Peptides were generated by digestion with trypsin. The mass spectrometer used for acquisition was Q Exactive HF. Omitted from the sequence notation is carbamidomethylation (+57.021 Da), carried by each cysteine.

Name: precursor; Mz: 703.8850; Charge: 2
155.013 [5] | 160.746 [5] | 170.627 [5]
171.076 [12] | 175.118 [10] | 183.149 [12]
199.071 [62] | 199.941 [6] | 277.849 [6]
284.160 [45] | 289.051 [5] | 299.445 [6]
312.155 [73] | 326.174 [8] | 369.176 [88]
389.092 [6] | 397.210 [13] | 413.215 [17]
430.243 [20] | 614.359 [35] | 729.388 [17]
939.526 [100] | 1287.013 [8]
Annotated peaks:
- y9, 939.526
- b4, 369.176
- b3, 312.155
- b2, 199.071
- a3, 284.160
- y6, 614.359
- y4, 430.243
- y4-NH3, 413.215
- y7, 729.388
- PIDA internal, 397.210
- a2, 171.076
- y1, 175.118
Peptide call: (+26.02)-DGLGVPIDALPSAR
Confidence in the match: 0.90
Also possible: none in contention
Modifications: an acetaldehyde adduct on the N-terminus; Theoretical neutral mass: 1405.7565 Da; Precursor mass error: -0.8 ppm; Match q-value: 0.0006; Protein match: Peroxidase (PROFUN_02873, A0A2P6NRY4); Position in protein: 137-150; Residues whose order the peaks leave open: D1-G2, P6-I7, A9-L10, P11-A13